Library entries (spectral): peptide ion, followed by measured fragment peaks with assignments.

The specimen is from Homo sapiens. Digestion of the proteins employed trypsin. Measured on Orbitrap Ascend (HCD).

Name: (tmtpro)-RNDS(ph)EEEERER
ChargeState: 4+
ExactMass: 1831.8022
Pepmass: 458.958
mz_array: [175.119, 230.635, 231.161, 241.082, 286.151, 288.182, 295.156, 296.696, 297.188, 304.161, 309.704, 322.240, 345.696, 350.672, 359.677, 380.207, 394.237, 400.242, 415.194, 424.198, 426.214, 426.897, 429.961, 430.210, 430.731, 434.463, 434.714, 438.966, 439.217, 443.235, 444.288, 444.728, 454.455, 454.705, 479.714, 488.720, 495.252, 509.250, 519.563, 519.897, 521.568, 523.230, 525.237, 525.570, 527.243, 527.576, 531.574, 532.236, 533.246, 534.902, 535.237, 535.570, 536.239, 536.909, 558.237, 559.774, 572.233, 572.278, 573.771, 580.744, 582.777, 622.759, 637.765, 701.323]
intensity_array: [215, 126, 48, 26, 113, 29, 540, 29, 42, 71, 38, 35, 229, 42, 107, 103, 59, 30, 52, 116, 40, 52, 121, 105, 37, 939, 1000, 374, 356, 40, 27, 100, 55, 47, 42, 61, 39, 92, 36, 48, 45, 175, 88, 170, 177, 190, 38, 54, 31, 26, 32, 37, 35, 30, 38, 53, 30, 61, 133, 61, 39, 37, 42, 40]
annotation: ["y1", "y3^2", "b1^2", null, "y2-18", "b2^2", "y4^2", null, null, "y2", null, null, "b3^2", "y5-18^2", "y5^2", "b4-98^2", null, null, "y6-18^2", "y6^2", null, null, null, null, null, "precursor-98^4", "precursor-98^4 iso1", null, null, "y3-17", null, "b5-98^2", "precursor-18^4", "precursor-17^4", "y7-18^2", "y7^2", null, "b6-98^2", null, null, null, "y8-98^2", null, null, null, null, null, null, null, null, null, null, null, null, "b6^2", null, null, "y4-17", "b7-98^2", "y9-98^2", null, "b7^2", "y10-98^2", "y5-17"]
Confidence: 99%

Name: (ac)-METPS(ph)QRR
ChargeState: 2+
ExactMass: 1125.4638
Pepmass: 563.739
mz_array: [146.063, 174.058, 175.119, 185.092, 203.102, 230.142, 264.653, 278.651, 303.100, 304.667, 313.179, 341.690, 354.698, 363.703, 404.147, 419.219, 428.225, 492.737, 505.744, 511.273, 514.750, 523.755, 539.269, 556.295, 583.330, 608.325, 625.352, 709.372, 726.399, 820.404, 838.414, 854.382, 855.443, 872.390]
intensity_array: [61, 49, 66, 19, 13, 12, 11, 19, 43, 18, 66, 12, 23, 106, 12, 20, 19, 53, 103, 23, 1000, 36, 14, 19, 17, 87, 77, 22, 15, 11, 20, 19, 13, 27]
annotation: ["a1", "b1", "y1", null, null, null, "y4-98^2", null, "b2", null, "y5-98^2", null, null, "y6-98^2", "b3", null, "y7-98^2", null, null, null, "precursor-98^2", null, null, null, null, null, "y5-98", null, "y6-98", null, null, "b7-98", "y7-98", null]
Confidence: 99%

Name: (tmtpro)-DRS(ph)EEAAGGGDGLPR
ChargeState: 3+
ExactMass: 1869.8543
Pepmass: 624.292
mz_array: [140.082, 175.119, 213.086, 255.145, 272.171, 288.674, 322.240, 323.185, 367.161, 367.686, 372.174, 387.706, 420.241, 438.230, 442.277, 446.205, 451.320, 452.228, 487.219, 487.746, 501.216, 522.357, 526.286, 536.734, 566.290, 566.793, 572.253, 575.276, 575.312, 575.379, 585.629, 591.300, 591.633, 597.636, 618.287, 651.398, 666.310, 666.391, 667.392, 671.346, 675.320, 677.327, 694.821, 715.298, 726.318, 728.367, 738.430, 743.810, 752.447, 762.359, 799.406, 806.376, 808.885, 815.878, 817.388, 817.887, 823.886, 870.440, 886.423, 891.400, 989.378, 999.483, 1128.524, 1197.543]
intensity_array: [46, 75, 41, 211, 98, 56, 73, 95, 37, 53, 77, 79, 73, 45, 465, 40, 218, 51, 41, 39, 182, 215, 53, 96, 72, 86, 92, 44, 103, 57, 98, 41, 1000, 438, 94, 51, 182, 53, 82, 54, 50, 82, 56, 102, 33, 198, 50, 40, 47, 85, 149, 104, 115, 35, 33, 40, 34, 137, 36, 72, 55, 85, 78, 48]
annotation: [null, "y1", null, "y2-17", "y2", "b2^2", null, "b3-98^2", null, null, "b3^2", "b4-98^2", "b1", null, "y4", null, null, "b5-98^2", null, "b6-98^2", "b5^2", null, null, "b6^2", null, null, "b7^2", null, null, null, null, null, "precursor-98^3", null, "precursor-18^3", null, "b11-98^2", null, null, "y7", null, "y14-98^2", "b12-98^2", "b11^2", "y14^2", "y8", null, "b12^2", null, null, "y9", null, null, null, null, null, null, "y10", null, null, null, "y11", "y12", "y13-98"]
Confidence: 99%

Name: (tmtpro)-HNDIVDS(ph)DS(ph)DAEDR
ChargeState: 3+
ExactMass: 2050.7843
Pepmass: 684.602
mz_array: [175.119, 202.082, 207.642, 221.640, 230.077, 278.661, 290.145, 300.182, 327.662, 335.673, 336.175, 370.206, 378.218, 378.719, 387.738, 392.716, 402.360, 406.437, 414.278, 419.188, 434.256, 436.266, 442.250, 442.273, 451.318, 490.224, 499.765, 516.222, 536.165, 586.827, 596.317, 605.251, 635.307, 635.806, 651.672, 651.942, 652.005, 671.342, 674.273, 677.413, 772.247, 774.467, 784.426, 786.203, 789.297, 826.380, 858.321, 869.902, 883.492, 955.339, 956.297, 973.347, 991.358, 1054.305, 1054.405, 1071.324, 1072.415, 1082.399, 1090.428, 1152.378, 1170.389, 1185.500, 1302.779, 1361.616]
intensity_array: [103, 16, 61, 70, 21, 106, 90, 20, 59, 26, 1000, 31, 16, 191, 17, 125, 14, 16, 32, 21, 20, 17, 46, 95, 29, 74, 24, 14, 18, 14, 17, 28, 25, 26, 24, 14, 51, 160, 72, 18, 14, 37, 79, 14, 38, 15, 80, 14, 31, 18, 57, 277, 33, 14, 33, 99, 189, 17, 19, 17, 60, 24, 15, 14]
annotation: ["y1", "int ND-28", null, "b1^2", "int ND", "b2^2", "y2", null, "b3-17^2", null, "b3^2", null, null, null, null, "b4^2", null, null, "a1", "y3", null, null, "b5^2", "b1", null, "y4", "b6^2", null, "y9-98^2", null, null, "y5", null, null, null, "precursor-98^3", null, "b3", "y6-98", null, "y6", null, "b4", null, "y7-98", null, null, null, "b5", null, "y8-98", null, null, null, null, "y9-98", null, null, null, null, "y10-98", null, null, null]
Confidence: 99%